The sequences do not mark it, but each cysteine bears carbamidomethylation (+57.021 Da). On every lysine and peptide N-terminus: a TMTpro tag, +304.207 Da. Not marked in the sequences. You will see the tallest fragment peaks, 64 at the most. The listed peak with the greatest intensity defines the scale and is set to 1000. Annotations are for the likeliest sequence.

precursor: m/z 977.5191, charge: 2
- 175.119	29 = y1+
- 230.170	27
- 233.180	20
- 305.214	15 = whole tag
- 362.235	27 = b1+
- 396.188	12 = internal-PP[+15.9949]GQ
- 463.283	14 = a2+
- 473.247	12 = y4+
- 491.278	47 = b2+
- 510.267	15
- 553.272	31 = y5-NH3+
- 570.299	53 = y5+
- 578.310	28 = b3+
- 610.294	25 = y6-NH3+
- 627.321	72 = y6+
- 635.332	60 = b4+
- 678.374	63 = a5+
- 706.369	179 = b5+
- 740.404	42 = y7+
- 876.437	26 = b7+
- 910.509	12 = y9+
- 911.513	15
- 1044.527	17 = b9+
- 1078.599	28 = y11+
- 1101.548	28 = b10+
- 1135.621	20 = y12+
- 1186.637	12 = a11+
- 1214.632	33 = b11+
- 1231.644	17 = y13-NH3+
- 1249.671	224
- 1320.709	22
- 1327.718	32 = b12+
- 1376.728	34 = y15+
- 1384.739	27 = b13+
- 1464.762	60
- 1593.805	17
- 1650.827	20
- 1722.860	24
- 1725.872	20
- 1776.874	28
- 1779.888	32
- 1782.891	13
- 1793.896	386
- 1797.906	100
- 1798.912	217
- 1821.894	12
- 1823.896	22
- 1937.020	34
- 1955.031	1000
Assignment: GESGAP[+15.9949]GPAGILGPP[+15.9949]GQR (prob. 0.75); anything else (prob. 0.25)

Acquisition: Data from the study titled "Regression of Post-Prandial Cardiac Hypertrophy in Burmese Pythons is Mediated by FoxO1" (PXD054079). The sample was prepared from Python bivittatus. The sample: material: heart ventricle tissue; mixed: pooled feeding timepoints (TMT multiplex). The digesting enzyme was trypsin. Acquisition instrument: Q Exactive HF-X. Fragments with a clear isotope pattern were recalculated as singly charged ions.